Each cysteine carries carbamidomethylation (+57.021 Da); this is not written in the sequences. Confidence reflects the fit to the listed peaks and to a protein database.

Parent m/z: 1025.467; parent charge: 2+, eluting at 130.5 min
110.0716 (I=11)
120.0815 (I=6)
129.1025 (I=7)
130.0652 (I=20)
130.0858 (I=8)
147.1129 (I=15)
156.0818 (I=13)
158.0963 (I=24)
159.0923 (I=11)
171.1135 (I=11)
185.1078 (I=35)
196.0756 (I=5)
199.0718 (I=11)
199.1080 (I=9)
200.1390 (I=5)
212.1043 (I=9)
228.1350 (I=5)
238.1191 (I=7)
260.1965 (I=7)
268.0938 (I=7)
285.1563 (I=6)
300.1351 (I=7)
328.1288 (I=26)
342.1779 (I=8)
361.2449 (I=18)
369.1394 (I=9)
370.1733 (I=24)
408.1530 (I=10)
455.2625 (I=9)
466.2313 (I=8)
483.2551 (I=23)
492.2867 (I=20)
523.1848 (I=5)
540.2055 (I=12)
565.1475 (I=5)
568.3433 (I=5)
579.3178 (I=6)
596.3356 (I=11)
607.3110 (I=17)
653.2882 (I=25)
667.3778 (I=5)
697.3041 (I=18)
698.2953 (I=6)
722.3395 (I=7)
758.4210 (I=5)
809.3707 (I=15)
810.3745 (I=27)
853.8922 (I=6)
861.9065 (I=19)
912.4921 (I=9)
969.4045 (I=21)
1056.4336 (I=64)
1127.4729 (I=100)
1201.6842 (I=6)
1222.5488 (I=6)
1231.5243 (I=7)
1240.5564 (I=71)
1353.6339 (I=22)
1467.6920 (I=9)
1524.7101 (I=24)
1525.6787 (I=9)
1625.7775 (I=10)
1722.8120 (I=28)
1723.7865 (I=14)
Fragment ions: y1 +K = 147.1129, y2 +L = 260.1965, y3 +T = 361.2449, y4 +M = 492.2867, y5 +D = 607.3110, y6 +D = 722.3395, y7 +S = 809.3707, y8 +C = 969.4045, y9 +S = 1056.4336, y10 +A = 1127.4729, y11 +L = 1240.5564, y12 +L = 1353.6339, y13 +N = 1467.6920, y14 +G = 1524.7101, y16 +PT = 1722.8120, y16++ = 861.9065, b2 +[+26.0157]-WD = 328.1288, b6 = 697.3041, b7 +L = 810.3745, y1-H2O = 129.1025, y1-NH3 = 130.0858, y11-H2O = 1222.5488, a1 = 185.1078, a2 = 300.1351, internal-PT-CO = 171.1135, internal-PT = 199.1080, internal-NL-CO = 200.1390, internal-NL = 228.1350, internal-GNL = 285.1563, internal-PTGN = 370.1733, internal-PTGNL = 483.2551, imm(W) = 159.0923
Leading candidate: [+26.0157]-WDPTGNLLASCSDDMTLK
Est. probability: 0.85
Lower-ranked matches: something else (prob. 0.15)
Mods: an acetaldehyde adduct on the N-terminus
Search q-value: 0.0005
Protein match: F-box-like/WD repeat-containing protein TBL1XR1 (Tbl1xr1, Q8BHJ5)
Protein's organism: Mus musculus
Observed mass: 2048.919 Da
Order not shown by the fragments: W1-D2, P3-T4

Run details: Source organism: Mus musculus. The sample: strain: Flp-In T-REx 293; material: cells; genotype: TBLR1 knockout; treatment: bait: wild-type TBLR1-mCherry. Digestion protease: trypsin. The technique used to fragment the peptides was HCD.